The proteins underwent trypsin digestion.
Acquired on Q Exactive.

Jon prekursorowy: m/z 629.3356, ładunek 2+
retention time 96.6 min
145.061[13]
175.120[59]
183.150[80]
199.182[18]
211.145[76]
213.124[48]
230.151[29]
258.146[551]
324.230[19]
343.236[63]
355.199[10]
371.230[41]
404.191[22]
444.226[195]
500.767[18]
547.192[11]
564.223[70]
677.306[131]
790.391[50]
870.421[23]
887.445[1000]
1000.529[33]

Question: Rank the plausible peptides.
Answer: SGLIPIIC[+57.0215]GGDR (confidence 99%)

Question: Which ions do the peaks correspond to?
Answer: [(887.445, "y8"), (258.146, "b3"), (444.226, "y8^2+"), (677.306, "y6"), (183.150, "int IP-CO"), (211.145, "int IP"), (564.223, "y5"), (343.236, "a4"), (175.120, "y1"), (790.391, "y7"), (371.230, "b4"), (1000.529, "y9"), (230.151, "a3"), (870.421, "y8-NH3"), (404.191, "y4"), (324.230, "int LIP"), (500.767, "y9^2+"), (145.061, "b2"), (547.192, "y5-NH3")]

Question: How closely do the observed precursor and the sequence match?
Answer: That is an error of +1.5 ppm, since the calculated m/z is 629.3346.

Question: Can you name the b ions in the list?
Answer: b2, b3 and b4.